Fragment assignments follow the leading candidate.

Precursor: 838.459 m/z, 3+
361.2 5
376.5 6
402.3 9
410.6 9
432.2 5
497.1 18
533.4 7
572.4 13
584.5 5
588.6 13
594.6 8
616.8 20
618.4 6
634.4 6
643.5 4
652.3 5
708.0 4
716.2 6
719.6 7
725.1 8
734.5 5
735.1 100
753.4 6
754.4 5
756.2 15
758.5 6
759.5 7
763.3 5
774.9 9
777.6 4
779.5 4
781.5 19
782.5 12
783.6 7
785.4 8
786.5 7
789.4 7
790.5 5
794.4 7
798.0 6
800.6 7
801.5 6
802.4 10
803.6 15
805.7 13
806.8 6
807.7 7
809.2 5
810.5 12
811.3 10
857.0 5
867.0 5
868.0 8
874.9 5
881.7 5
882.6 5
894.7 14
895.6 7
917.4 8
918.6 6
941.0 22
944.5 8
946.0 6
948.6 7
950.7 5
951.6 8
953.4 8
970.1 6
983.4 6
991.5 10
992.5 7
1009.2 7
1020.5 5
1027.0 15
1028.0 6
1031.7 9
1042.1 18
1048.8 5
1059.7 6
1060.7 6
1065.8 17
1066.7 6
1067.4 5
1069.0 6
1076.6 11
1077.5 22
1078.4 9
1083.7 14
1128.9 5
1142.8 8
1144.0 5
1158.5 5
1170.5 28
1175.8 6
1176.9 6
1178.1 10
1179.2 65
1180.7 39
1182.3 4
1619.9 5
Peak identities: y_4^2 = 410.6 | y_5 +E = 948.6 | y_6 +Q = 1076.6 | y_7 +V = 1175.8 | y_7^2 = 588.6 | y_10^2 +TTA = 725.1 | y_12 +GN = 1619.9 | y_12^2 = 810.5 | y_17^2 = 1077.5 | b_1 +(+229.16)-M = 361.2 | b_2 +A = 432.2 | b_3 +T = 533.4 | b_5 +TF = 781.5 | b_6 +I = 894.7 | b_7 +G = 951.6 | b_8 +N = 1065.8 | b_17^2 = 1170.5 | b_16^2 or y_15^2 = 991.5 | b_5 M+1 = 782.5 | b_6 M+1 = 895.6 | b_8 M+1 = 1066.7
Hits:
* (+229.16)-MATTFIGNTTAVQETWK(+229.16)R 99%
Mods: a TMT 6/10/11-plex tag on the N-terminus and a TMT 6/10/11-plex tag on K17
Calculated mass: 2512.3514 Da
Bond coverage: 12 of 17
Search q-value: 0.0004

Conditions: Sample: Pelagomonas calceolata. The study examines how the marine pelagophyte Pelagomonas calceolata acclimates to combined iron and light limitation. Cultures grown at high or low light and iron replete, deplete, or iron-resupplied were sampled at day and night for TMT-labelled proteomics, pooled into five TMT 10-plex sets with internal reference channels and fractionated by high-pH chromatography. Recorded for this sample: strain: CCMP1756; material: cells; medium: Aquil synthetic seawater; mixed conditions: iron replete, deplete and resupply at high and low light, day and night, plus pooled reference; fraction: 9. Proteolysis: trypsin. The mass spectrometer used was LTQ Orbitrap Velos, with CID as the fragmentation method. The fragment scans are low resolution (about ±0.5 m/z).